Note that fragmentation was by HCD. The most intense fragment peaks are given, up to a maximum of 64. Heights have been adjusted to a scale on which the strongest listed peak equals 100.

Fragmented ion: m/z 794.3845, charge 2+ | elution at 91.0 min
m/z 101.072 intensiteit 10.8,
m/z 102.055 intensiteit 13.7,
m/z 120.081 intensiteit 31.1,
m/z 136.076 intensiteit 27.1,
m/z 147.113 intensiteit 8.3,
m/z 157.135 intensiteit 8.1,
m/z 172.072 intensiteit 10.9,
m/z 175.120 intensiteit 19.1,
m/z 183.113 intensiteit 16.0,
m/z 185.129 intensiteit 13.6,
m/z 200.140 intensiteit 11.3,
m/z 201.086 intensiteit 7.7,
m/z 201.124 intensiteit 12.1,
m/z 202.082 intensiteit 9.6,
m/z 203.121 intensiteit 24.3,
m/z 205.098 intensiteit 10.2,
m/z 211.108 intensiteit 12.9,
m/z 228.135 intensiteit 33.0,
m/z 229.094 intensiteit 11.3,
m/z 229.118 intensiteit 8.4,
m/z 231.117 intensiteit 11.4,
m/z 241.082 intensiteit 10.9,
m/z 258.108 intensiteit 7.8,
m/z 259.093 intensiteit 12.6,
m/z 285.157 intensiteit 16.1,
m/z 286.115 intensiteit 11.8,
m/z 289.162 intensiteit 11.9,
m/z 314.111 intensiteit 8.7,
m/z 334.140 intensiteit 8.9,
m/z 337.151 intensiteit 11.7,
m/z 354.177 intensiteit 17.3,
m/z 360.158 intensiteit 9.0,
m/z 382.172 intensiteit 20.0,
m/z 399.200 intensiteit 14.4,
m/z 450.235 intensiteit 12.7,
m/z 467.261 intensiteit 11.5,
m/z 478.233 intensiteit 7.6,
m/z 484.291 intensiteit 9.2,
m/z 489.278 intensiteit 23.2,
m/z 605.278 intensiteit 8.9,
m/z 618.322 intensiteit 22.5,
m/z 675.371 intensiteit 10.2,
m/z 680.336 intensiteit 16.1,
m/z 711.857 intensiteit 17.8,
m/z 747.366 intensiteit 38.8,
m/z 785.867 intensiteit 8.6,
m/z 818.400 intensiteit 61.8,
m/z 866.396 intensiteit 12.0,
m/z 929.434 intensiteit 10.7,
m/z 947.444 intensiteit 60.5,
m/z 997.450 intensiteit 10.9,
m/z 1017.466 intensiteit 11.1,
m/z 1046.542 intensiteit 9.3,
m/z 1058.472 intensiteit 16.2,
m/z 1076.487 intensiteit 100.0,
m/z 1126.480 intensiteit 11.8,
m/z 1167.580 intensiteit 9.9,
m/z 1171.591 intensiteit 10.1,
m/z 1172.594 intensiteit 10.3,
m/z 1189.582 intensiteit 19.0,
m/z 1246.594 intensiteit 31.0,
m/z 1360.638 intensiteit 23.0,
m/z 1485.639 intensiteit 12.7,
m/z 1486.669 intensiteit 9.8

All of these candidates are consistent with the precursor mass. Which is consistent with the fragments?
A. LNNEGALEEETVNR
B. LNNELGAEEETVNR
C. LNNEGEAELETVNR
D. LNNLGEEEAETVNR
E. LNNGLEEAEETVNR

E: LNNGLEEAEETVNR.

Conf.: 0.99
Annotated peaks: 175.120 -> y1 +R, 289.162 -> y2 +N, 489.278 -> y4 +TV, 618.322 -> y5 +E, 747.366 -> y6 +E, 818.400 -> y7 +A, 947.444 -> y8 +E, 1076.487 -> y9 +E, 1189.582 -> y10 +L, 1246.594 -> y11 +G, 1360.638 -> y12 +N, 228.135 -> b2 +LN, 399.200 -> b4 +NG, 929.434 -> y8-18, 1058.472 -> y9-18, 211.108 -> b2-17, 382.172 -> b4-17, 200.140 -> a2, 785.867 -> p-17(2+), 172.072 -> internal-NG, 183.113 -> internal-TV-18, 201.086 -> internal-EA, 201.124 -> internal-TV, 229.094 -> internal-NN, 241.082 -> internal-EE-18, 259.093 -> internal-EE, 285.157 -> internal-NGL, 286.115 -> internal-NNG, 102.055 -> immonium E